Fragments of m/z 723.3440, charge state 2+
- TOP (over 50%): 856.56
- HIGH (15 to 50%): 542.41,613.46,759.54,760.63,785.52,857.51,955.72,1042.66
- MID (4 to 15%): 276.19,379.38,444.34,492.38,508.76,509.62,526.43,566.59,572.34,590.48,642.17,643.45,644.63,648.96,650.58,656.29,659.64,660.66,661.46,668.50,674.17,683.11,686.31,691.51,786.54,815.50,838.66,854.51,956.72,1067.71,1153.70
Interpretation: AGM(+15.99)QSVAATAYGFR
Estimated confidence: confident, 99%
Competing matches: nothing close
Modified residues: oxidation on M3 | Elemental formula: C62H96N18O20S | Precursor error: -2.4 ppm | Share of listed intensity explained: 69% | Bonds covered: 9 of 13 | From protein: Cobyrinate a,c-diamide synthase (cbiA, A0A558GBF0) | Position in protein: 115-128
Fragment assignments: 379.38 (y3), 542.41 (y4), 613.46 (y5), 785.52 (y7), 856.56 (y8), 955.72 (y9), 1042.66 (y10), 659.64 (y12++), 276.19 (b3), 590.48 (b6), 661.46 (b7), 1067.71 (b11), 838.66 (y8-H2O), 1153.70 (y11-NH3), 650.58 (y12-H2O++), 572.34 (b6-H2O), 643.45 (b7-H2O), 815.50 (b9-H2O), 786.54 (y7 M+1), 857.51 (y8 M+1), 956.72 (y9 M+1)

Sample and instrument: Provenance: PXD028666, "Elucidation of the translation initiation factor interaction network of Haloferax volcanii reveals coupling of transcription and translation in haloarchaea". The analysed material came from Haloferax volcanii. Proteins were proteolysed with trypsin. MS2 spectra: CID, acquired on LTQ Orbitrap Velos. Fragments were measured at unit resolution, so match them within 0.5 m/z.